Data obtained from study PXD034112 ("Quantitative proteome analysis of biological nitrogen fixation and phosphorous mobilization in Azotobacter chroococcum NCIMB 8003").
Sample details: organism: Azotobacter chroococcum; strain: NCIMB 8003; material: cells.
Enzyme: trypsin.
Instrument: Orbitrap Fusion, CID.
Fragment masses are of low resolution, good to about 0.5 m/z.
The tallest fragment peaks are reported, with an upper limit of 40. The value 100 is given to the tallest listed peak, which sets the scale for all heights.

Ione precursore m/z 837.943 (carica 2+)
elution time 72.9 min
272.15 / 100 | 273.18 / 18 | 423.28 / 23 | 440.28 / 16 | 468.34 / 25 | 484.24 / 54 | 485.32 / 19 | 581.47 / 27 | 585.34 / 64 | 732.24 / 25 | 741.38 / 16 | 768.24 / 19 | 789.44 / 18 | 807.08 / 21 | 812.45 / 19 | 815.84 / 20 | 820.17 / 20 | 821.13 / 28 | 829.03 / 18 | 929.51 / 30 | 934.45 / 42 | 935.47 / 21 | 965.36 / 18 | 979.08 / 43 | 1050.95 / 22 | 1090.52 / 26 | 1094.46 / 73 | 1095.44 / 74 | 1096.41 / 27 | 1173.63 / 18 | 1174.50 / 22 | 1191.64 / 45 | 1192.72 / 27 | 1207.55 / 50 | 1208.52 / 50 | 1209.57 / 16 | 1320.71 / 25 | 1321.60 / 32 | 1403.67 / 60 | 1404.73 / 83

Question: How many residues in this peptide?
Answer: Peptide length = 15 residues.

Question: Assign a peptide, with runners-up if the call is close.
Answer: LAGLLLC(+57.02)SDFTPDPR - 0.99

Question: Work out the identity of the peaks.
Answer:
ion	m/z
y2	272.15
a5	440.28
b5	468.34
y4	484.24
y4 isotope	485.32
b6	581.47
y5	585.34
y6	732.24
b7	741.38
parent-H2O++	829.03
y8	934.45
y8 isotope	935.47
b10	1090.52
y9	1094.46
b11-H2O	1173.63
b11	1191.64
b11 isotope	1192.72
y10	1207.55
y11	1320.71
b13	1403.67